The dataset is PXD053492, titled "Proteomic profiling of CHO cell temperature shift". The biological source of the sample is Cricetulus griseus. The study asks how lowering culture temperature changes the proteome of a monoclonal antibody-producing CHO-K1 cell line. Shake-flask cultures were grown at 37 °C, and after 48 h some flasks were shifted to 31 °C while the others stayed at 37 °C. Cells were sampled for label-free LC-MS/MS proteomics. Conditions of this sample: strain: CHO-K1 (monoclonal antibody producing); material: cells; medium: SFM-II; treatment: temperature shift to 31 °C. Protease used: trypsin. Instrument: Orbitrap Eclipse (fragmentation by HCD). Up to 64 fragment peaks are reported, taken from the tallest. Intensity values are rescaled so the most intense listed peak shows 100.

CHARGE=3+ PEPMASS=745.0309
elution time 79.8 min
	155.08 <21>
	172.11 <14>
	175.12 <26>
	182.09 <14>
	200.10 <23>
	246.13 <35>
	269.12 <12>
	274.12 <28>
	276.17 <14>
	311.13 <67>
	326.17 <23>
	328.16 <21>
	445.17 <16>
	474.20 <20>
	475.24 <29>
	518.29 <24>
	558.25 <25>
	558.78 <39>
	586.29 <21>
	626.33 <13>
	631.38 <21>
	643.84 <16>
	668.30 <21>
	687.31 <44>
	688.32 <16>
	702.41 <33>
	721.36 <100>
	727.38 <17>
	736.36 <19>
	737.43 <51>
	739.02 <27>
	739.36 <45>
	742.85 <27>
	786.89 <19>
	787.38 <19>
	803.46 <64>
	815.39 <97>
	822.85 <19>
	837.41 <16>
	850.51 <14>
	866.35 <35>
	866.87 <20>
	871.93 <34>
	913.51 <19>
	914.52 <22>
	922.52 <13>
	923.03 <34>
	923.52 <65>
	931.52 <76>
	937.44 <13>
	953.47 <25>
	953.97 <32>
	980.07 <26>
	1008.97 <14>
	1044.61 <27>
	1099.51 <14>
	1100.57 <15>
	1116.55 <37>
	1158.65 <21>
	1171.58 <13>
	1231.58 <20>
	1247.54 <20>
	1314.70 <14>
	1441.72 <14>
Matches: {"QAQYLGMPIDGPFKPDHYR": "99%"}
PTMs: none | Formula: C102H149N27O28S | Error: -3.5 ppm | Intensity explained: 47% | Protein: Adenosylhomocysteinase (Ahcy, G3HAN8) | Taxon: Cricetulus griseus | Order not shown by the fragments: Q1-A2, P8-I9, G11-K14, P15-D16, H17-Y18
What each peak is: GP internal 155.08, a2 172.11, y1 175.12, b2-H2O 182.09, b2 200.10, b3-NH3 311.13, PID internal 326.17, b3 328.16, b4-NH3 474.20, y3 475.24, y9 2+ 558.78, b5-H2O 586.29, y5 687.31, y12 2+ 721.36, prec-H2O 3+ 739.02, prec-NH3 3+ 739.36, y13 2+ 786.89, y14 2+ 815.39, y15 2+ 871.93, y16 2+ 953.47, y16 2+ 13C 953.97, y17-NH3 2+ 1008.97, b10-H2O 1099.51, y9 1116.55, y10 1231.58, y12 1441.72